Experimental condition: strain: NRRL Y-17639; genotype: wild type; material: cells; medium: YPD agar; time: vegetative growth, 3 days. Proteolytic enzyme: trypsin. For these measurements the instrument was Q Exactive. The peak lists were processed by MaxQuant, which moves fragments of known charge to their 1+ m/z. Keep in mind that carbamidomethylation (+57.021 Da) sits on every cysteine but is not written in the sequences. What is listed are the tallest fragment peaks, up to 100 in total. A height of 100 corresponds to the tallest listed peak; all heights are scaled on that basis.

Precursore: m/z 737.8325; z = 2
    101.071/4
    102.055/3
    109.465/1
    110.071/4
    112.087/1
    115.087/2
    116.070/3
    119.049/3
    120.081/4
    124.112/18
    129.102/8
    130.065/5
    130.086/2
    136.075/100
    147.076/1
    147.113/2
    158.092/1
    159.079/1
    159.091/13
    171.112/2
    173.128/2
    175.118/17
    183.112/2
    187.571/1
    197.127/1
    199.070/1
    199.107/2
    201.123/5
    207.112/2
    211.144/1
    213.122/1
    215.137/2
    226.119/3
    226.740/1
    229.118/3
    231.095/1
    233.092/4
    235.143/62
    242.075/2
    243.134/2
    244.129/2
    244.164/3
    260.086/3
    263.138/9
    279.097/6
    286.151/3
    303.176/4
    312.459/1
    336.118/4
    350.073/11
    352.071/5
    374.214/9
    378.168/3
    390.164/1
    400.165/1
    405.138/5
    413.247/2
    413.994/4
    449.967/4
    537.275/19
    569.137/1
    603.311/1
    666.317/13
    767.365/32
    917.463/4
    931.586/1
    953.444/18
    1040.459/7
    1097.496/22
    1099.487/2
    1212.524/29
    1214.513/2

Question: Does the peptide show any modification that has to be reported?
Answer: The answer is no.

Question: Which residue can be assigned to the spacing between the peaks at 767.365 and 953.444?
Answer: A gap of 186.079 fits tryptophan (W), residue mass 186.079.

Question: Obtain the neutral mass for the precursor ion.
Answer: (m/z − 1.00728) × 2 = 1473.650 Da.

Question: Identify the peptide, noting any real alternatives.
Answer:
1. VYDGSWTEYAQR (99%)

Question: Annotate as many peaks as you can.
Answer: y1 = 175.118 | y2 = 303.176 | y3 = 374.214 | y4 = 537.275 | y5 = 666.317 | y6 = 767.365 | y7 = 953.444 | y9 = 1097.496 | y10 = 1212.524 | b2 = 263.138 | b3 = 378.168 | y1-17 = 158.092 | y2-17 = 286.151 | a2 = 235.143 | int TE = 231.095 | int DGS-18 = 242.075 | int DGS = 260.086 | int YD = 279.097 | int YDG = 336.118 | Q immonium = 101.071 | E immonium = 102.055 | R-17 immonium = 112.087 | Y immonium = 136.075 | W immonium = 159.091

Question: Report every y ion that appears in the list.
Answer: y1, y2, y3, y4, y5, y6, y7, y9 and y10.